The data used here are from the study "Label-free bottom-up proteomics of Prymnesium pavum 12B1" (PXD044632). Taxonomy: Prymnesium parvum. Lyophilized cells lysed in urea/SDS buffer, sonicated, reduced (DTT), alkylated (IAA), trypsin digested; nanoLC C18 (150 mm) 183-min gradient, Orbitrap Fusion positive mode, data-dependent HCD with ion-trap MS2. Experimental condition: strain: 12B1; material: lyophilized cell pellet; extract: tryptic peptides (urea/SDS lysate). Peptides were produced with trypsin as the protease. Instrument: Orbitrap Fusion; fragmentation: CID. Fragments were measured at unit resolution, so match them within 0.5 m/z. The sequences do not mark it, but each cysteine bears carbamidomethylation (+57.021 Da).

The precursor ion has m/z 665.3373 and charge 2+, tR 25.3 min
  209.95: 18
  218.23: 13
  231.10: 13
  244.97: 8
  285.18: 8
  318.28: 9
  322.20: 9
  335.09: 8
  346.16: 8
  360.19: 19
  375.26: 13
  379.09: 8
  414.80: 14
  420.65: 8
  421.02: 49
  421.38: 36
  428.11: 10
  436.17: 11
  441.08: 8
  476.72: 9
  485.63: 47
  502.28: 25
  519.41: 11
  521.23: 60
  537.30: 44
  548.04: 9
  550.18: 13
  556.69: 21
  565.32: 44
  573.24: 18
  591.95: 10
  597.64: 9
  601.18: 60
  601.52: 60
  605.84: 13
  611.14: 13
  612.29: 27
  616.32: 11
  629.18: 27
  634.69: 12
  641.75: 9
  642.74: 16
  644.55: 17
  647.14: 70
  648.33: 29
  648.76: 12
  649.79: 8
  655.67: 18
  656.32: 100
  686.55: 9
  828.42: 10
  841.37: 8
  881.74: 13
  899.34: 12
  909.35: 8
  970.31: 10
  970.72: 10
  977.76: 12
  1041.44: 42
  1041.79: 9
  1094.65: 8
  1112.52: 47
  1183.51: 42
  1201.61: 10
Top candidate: EAAREEAAAAAAAK [very high, 99%]
Formula: C54H92N18O21; Calculated monoisotopic mass: 1328.6684 Da; Explained intensity: 43%; Bond coverage: 10 of 13; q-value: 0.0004; From protein: Methyl-accepting transducer domain-containing protein (AB1Y20_013149, A0AB34IMR1); Protein positions: 1666-1679; Protein's organism: Prymnesium parvum; Measured neutral mass: 1328.660 Da; Order not fixed by the main ion series: A3-R4, E5-A7
Identified fragments: prec-H2O++ (656.32); b11++ (521.23); y13++ (601.18); b10++ (485.63); b12+ (1112.52); y12++ (565.32); b11+ (1041.44); b13+ (1183.51); y6+ (502.28); y4+ (360.19); y7+ (573.24); b8++ (414.80); y2+ (218.23); b9+ (899.34); b8+ (828.42); b10+ (970.31); b4+ (428.11)